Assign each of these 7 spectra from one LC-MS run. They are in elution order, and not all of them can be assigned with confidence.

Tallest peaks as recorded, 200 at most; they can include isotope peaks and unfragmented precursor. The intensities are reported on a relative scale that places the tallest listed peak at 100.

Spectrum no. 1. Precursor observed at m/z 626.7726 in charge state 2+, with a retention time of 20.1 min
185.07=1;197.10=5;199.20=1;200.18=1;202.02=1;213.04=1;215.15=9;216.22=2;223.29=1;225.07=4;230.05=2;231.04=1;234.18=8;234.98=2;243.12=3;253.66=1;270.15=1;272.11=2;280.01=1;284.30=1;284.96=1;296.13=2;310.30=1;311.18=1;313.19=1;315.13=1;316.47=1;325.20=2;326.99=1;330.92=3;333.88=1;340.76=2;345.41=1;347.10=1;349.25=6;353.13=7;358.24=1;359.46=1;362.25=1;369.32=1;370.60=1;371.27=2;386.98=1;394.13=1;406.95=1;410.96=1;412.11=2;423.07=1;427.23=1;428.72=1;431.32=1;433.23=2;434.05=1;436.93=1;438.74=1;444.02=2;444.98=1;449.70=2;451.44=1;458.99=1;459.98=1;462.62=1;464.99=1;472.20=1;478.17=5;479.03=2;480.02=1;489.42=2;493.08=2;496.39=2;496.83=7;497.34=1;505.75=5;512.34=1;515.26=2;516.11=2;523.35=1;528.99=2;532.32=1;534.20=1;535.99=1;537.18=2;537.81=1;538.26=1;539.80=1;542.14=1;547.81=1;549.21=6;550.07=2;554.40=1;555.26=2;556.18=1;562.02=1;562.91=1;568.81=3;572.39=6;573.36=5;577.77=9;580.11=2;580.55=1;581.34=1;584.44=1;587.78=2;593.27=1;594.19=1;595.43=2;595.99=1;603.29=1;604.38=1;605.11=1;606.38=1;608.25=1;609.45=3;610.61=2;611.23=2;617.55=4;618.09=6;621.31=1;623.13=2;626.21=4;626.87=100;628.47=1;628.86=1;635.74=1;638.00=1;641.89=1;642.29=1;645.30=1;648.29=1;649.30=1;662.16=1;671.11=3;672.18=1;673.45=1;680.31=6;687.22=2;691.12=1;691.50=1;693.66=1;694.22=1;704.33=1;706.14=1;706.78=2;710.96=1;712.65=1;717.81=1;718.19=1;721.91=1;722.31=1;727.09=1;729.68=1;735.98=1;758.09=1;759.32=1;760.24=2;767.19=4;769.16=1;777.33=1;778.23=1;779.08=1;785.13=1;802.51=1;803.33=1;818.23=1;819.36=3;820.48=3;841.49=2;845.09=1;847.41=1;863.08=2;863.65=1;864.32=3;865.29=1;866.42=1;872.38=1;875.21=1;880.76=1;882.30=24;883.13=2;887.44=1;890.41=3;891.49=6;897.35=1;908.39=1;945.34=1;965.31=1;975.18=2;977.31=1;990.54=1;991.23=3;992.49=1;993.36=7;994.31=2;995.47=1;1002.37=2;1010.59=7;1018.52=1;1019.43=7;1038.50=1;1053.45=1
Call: ELQN[+0.9840]SMAEDSK - firm
Molecular formula: C49H81N13O23S
From protein: Structural maintenance of chromosomes protein 2 (Smc2, Q8CG48)
Fragment ions: 215.15 a2 | 225.07 b2-H2O | 234.18 y2 | 243.12 b2 | 349.25 y3 | 353.13 b3-H2O | 371.27 b3 | 478.17 y4 | 479.03 y4 13C | 505.75 y9++ | 549.21 y5 | 550.07 y5 13C | 555.26 b5-H2O | 556.18 b5-H2O 13C | 618.09 prec-H2O++ | 680.31 y6 | 704.33 b6 | 767.19 y7 | 864.32 y8-H2O | 865.29 y8-H2O 13C | 882.30 y8 | 883.13 y8 13C | 993.36 y9-NH3 | 994.31 y9-NH3 13C | 1010.59 y9 | 1019.43 b9

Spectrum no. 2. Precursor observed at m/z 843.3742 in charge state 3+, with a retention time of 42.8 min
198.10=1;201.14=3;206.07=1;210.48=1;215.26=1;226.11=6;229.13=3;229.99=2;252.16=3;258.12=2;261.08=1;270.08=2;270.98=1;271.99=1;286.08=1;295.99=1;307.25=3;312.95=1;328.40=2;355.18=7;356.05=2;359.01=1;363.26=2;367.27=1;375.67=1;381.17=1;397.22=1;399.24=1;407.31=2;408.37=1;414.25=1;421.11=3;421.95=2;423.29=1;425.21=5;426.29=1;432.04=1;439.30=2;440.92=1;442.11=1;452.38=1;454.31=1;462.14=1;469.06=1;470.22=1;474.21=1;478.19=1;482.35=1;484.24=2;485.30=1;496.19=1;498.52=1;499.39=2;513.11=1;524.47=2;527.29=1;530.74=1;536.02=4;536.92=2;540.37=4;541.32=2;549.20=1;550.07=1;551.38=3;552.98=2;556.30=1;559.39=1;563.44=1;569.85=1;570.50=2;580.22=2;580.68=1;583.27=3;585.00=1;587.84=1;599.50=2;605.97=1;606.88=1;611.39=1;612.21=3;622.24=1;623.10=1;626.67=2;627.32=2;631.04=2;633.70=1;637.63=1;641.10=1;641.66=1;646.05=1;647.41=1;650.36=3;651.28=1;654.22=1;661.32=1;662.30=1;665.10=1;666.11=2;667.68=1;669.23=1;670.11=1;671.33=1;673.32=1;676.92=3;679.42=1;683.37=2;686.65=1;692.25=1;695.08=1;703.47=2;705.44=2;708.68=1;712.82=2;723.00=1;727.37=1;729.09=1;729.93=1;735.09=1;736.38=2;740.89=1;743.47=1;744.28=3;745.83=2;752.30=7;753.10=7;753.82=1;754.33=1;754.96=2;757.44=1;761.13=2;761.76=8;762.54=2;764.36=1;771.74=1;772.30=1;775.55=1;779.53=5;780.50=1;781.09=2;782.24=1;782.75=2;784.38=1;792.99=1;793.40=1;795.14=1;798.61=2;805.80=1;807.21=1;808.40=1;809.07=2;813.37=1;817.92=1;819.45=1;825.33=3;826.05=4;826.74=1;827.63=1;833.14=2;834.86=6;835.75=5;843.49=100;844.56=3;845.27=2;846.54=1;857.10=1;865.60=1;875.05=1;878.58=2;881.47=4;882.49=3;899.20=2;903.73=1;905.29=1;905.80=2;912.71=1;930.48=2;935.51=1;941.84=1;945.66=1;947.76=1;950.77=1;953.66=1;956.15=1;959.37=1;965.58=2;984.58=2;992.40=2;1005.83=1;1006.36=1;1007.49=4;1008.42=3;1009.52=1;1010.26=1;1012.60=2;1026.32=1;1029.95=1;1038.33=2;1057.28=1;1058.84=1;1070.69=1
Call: VEPQEPVVEPATENQESEN[+0.9840]NC[+57.0215]K - fair / VEPQEPVVEPATENQESENN[+0.9840]C[+57.0215]K - speculative
Localization is not certain.
From protein: Protein PRRC2C (Prrc2c, Q3TLH4)
Fragment ions, taking the likeliest candidate: 201.14 a2 | 229.13 b2 | 307.25 y2 | 421.11 y3 | 454.31 b4 | 536.02 y4 | 583.27 b5 | 752.30 y6 | 761.76 y13++ | 779.53 b7 | 780.50 b7 13C | 826.05 y14++ | 881.47 y7 | 882.49 y7 13C | 1007.49 b9

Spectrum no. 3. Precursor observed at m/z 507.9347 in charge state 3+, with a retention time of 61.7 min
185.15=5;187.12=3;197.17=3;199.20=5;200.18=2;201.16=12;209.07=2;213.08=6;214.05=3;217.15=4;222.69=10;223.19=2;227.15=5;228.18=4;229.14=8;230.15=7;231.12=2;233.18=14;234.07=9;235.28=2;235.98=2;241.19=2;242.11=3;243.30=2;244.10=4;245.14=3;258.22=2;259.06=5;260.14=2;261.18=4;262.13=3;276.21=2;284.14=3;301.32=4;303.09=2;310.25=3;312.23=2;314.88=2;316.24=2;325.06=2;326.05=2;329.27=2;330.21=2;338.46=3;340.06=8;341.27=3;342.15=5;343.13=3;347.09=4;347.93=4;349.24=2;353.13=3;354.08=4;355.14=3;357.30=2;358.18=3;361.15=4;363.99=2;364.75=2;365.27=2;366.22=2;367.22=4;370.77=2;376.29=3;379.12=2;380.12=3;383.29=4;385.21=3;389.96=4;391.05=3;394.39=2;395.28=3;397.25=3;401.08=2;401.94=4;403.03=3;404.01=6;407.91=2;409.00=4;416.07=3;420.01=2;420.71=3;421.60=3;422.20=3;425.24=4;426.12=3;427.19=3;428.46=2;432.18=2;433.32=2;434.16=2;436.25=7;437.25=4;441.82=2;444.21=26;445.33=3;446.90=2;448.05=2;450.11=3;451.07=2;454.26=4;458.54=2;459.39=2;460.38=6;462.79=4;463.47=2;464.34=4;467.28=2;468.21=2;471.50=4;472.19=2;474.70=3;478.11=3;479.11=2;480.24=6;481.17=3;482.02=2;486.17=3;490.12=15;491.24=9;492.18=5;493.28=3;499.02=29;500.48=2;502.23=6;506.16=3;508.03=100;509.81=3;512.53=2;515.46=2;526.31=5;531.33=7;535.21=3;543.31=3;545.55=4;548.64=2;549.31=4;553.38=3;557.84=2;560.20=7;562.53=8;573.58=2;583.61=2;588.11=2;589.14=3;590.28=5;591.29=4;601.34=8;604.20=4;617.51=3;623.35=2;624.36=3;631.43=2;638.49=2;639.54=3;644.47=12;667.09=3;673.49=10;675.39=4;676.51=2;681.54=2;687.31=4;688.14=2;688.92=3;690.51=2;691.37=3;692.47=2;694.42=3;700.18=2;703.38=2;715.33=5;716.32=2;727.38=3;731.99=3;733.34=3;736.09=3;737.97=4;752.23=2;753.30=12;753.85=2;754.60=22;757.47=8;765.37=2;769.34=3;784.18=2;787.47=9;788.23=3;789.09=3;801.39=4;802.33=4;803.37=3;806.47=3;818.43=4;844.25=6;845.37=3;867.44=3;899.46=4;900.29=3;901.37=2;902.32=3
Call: VEILAPPN[+0.9840]GSVPGDR - good
Molecular formula: C66H108N18O23
From protein: Aminoacyl tRNA synthase complex-interacting multifunctional protein 1 (Aimp1, P31230)
Fragment ions: 201.16 a2 | 222.69 y4++ | 229.14 b2 | 342.15 b3 | 347.09 y3 | 444.21 y4 | 445.33 y4 13C | 490.12 b10++ | 499.02 y10++ | 543.31 y5 | 623.35 b6 | 687.31 y7 | 802.33 y8 | 803.37 y8 13C | 899.46 y9 | 900.29 y9 13C

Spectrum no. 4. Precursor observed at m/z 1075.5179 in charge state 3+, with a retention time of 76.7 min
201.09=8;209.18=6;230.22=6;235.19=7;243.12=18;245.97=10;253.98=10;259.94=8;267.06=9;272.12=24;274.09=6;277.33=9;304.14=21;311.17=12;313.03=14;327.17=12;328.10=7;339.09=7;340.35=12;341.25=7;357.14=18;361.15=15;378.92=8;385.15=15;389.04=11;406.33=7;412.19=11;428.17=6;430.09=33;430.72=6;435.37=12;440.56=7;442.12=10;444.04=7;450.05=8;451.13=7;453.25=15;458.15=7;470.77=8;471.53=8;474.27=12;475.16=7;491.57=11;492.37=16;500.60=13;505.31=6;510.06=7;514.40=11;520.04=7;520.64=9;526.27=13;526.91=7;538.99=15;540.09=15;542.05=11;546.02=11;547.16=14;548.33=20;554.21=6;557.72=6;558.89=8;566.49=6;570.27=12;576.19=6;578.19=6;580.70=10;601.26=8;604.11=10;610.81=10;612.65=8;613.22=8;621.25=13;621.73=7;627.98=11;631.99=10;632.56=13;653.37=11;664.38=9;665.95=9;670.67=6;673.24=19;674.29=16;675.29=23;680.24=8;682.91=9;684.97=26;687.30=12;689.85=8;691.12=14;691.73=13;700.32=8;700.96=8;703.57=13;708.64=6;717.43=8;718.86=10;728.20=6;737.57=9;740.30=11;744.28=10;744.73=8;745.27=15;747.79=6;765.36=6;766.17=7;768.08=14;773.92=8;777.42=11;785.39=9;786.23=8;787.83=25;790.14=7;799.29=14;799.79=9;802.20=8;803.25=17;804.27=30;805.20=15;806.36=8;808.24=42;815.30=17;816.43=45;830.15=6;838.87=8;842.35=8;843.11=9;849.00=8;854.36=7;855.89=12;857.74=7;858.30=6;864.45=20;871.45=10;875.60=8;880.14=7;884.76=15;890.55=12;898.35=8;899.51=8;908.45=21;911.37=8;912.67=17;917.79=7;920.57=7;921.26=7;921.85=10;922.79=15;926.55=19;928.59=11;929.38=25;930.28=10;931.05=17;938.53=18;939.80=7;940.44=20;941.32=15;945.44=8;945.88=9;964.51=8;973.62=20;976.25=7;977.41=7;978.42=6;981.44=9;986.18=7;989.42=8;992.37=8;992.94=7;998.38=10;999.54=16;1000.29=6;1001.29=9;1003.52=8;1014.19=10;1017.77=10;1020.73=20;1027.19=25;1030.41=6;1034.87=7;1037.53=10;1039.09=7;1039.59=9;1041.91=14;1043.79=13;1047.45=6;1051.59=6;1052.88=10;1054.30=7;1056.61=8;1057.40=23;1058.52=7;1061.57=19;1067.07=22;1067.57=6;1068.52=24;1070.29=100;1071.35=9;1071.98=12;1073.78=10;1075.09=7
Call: C[+57.0215]LRPEELTNQMN[+0.9840]QIEISVQHEQLEER - speculative / C[+57.0215]LRPEELTN[+0.9840]QMNQIEISVQHEQLEER - speculative / C[+57.0215]LRPEELTNQMNQIEISVQHEQLEER picked at isotope +1 - speculative / C[+57.0215]LRPEELTNQ[+0.9840]MNQIEISVQHEQLEER - speculative
From protein: Histone acetyltransferase type B catalytic subunit (Hat1, Q8BY71)
Fragment ions, taking the likeliest candidate: 274.09 b2 | 304.14 y2 | 430.09 b3 | 785.39 b6 or y6-H2O | 803.25 y6 | 808.24 b13++ or b20+++ | 898.35 b7 | 929.38 b15++ | 940.44 y7 | 941.32 y7 13C | 999.54 b8 | 1056.61 y17++ | 1068.52 y8

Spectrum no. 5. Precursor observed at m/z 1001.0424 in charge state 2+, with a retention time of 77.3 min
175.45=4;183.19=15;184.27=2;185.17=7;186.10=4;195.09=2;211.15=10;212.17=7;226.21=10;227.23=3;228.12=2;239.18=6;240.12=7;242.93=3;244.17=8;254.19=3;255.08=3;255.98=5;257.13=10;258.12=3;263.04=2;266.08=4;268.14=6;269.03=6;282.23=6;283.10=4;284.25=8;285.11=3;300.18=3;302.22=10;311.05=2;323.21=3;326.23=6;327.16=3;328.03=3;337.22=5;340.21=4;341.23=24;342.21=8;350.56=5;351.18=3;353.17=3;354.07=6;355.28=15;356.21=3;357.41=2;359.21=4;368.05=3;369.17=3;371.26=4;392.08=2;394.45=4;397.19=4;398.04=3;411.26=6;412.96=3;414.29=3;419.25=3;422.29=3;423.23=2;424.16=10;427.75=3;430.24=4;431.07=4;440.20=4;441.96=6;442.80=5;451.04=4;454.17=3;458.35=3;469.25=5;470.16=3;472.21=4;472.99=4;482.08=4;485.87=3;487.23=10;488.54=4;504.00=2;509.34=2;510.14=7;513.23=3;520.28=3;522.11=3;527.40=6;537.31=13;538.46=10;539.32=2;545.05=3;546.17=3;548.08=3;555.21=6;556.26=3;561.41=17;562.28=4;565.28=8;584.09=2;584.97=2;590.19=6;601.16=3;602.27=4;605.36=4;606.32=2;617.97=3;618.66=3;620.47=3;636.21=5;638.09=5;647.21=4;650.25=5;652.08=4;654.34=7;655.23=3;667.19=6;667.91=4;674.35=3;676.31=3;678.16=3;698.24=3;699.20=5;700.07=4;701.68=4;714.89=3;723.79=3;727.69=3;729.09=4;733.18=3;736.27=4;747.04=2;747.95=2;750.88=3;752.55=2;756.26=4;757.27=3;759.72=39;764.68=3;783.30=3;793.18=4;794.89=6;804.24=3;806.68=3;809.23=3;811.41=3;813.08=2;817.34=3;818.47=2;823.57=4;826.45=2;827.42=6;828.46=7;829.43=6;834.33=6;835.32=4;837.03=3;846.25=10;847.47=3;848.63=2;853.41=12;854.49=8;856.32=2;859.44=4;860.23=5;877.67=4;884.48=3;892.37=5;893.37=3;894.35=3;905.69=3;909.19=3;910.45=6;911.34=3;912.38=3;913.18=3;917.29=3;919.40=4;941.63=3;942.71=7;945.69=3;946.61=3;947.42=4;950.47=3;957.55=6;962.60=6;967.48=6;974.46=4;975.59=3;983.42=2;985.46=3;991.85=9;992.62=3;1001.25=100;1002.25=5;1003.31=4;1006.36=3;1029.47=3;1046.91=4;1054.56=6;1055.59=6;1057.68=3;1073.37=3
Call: SPVASIVYELN[+0.9840]PNFKPPK - tentative / SPVASIVYELNPN[+0.9840]FKPPK - speculative
Localization is not certain.
From protein: Asparagine--tRNA ligase, cytoplasmic (Nars1, Q8BP47)
Fragment ions, taking the likeliest candidate: 185.17 b2 | 226.21 y2-H2O | 244.17 y2 | 284.25 b3 | 323.21 y3-H2O | 337.22 b4-H2O | 341.23 y3 | 355.28 b4 | 356.21 b4 13C | 414.29 a5 | 469.25 y4 | 527.40 a6 | 537.31 b6-H2O | 654.34 b7 | 655.23 b7 13C | 827.42 y7 | 946.61 b9 | 1055.59 y9

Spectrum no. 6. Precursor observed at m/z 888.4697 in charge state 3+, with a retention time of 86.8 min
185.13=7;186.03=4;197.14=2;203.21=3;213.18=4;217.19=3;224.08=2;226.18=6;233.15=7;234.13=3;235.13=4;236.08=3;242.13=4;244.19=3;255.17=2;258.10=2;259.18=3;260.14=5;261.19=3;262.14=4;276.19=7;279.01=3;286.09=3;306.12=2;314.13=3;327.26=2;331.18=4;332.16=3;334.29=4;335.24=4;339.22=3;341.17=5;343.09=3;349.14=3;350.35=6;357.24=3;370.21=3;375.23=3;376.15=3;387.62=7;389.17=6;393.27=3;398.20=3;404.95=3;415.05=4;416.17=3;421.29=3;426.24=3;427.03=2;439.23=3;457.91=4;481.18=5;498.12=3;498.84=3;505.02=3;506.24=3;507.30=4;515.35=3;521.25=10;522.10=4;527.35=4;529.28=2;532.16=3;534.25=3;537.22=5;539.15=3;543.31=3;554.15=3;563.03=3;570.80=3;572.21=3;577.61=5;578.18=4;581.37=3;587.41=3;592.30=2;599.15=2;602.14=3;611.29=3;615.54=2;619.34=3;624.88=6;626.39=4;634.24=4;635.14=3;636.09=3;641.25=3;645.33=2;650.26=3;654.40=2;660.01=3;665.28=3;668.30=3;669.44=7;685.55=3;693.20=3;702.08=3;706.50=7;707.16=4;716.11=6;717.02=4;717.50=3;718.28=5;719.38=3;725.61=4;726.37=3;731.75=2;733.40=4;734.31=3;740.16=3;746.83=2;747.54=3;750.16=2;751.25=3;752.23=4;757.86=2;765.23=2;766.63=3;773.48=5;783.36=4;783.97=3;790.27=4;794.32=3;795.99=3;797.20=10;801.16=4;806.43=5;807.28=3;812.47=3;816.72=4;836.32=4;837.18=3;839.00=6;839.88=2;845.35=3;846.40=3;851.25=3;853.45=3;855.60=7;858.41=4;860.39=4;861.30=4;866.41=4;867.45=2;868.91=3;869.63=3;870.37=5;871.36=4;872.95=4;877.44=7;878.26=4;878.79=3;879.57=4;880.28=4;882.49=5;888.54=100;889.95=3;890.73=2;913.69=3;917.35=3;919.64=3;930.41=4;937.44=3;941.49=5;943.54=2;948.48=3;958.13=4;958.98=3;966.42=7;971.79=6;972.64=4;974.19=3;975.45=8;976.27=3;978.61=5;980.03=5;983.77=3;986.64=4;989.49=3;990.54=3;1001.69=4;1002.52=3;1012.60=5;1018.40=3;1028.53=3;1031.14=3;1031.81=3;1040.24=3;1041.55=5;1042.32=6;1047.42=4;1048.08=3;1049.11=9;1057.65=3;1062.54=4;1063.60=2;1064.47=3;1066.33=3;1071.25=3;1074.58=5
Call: VLHADVAPTHILYAVNASWVGLC[+57.0215]R picked at isotope +1 - firm
Molecular formula: C121H188N34O32S
From protein: Polynucleotide 5'-hydroxyl-kinase NOL9 (Nol9, Q3TZX8)
Fragment ions: 213.18 b2 | 335.24 y2 | 350.35 b3 | 421.29 b4 | 706.50 b7 | 716.11 b13++ | 801.16 b15++ | 877.44 y7 | 878.26 y7 13C | 880.28 y15++ | 882.49 prec-H2O+++ | 948.48 y8 | 1041.55 b10 | 1062.54 y9 | 1063.60 y9 13C | 1064.47 y19++

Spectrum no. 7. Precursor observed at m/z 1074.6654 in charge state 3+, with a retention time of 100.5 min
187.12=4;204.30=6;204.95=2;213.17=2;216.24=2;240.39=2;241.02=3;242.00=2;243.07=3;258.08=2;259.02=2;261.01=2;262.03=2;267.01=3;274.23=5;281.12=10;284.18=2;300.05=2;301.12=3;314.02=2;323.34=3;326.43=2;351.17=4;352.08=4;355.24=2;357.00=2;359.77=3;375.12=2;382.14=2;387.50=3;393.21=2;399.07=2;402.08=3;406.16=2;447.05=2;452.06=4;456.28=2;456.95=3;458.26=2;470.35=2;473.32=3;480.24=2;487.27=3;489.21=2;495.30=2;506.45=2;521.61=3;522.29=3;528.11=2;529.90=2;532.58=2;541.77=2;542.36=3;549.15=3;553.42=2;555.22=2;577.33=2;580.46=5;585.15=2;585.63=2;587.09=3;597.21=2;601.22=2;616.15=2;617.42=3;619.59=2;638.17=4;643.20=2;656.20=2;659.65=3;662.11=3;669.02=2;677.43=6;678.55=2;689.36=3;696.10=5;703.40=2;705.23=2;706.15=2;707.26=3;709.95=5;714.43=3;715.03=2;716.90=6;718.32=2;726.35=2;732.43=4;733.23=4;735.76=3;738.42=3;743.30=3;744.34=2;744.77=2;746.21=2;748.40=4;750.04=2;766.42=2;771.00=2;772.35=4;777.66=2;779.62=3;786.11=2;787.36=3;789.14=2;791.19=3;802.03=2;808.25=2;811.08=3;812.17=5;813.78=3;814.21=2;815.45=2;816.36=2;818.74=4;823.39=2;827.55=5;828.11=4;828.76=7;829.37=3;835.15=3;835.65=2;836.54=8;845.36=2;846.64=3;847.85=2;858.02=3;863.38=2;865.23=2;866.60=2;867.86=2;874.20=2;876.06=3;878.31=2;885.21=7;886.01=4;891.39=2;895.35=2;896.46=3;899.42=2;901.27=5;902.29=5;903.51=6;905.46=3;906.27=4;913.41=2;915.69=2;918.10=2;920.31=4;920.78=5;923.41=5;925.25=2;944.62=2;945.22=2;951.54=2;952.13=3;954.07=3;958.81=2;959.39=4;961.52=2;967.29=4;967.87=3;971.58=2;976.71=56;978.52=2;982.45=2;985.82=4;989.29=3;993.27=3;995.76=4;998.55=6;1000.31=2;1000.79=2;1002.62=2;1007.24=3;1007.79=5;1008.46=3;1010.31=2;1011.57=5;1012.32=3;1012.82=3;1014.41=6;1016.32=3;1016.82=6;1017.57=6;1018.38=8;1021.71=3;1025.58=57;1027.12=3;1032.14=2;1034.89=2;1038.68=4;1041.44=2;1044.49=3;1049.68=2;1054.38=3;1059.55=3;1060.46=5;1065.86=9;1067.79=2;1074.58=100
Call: none found

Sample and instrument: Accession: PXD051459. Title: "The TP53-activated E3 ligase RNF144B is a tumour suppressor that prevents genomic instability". The biological source of the sample is Mus musculus. The sample: material: oncogene-expressing (E1A, HRas G12V) mouse embryonic fibroblasts; genotype: Rnf144b knockdown (shRNA); medium: DMEM with 10% FBS. Enzymatic digestion was performed using trypsin. Mass spectrometer: Orbitrap Eclipse. Fragmentation method: HCD. Fragments were measured at unit resolution, so match them within 0.5 m/z.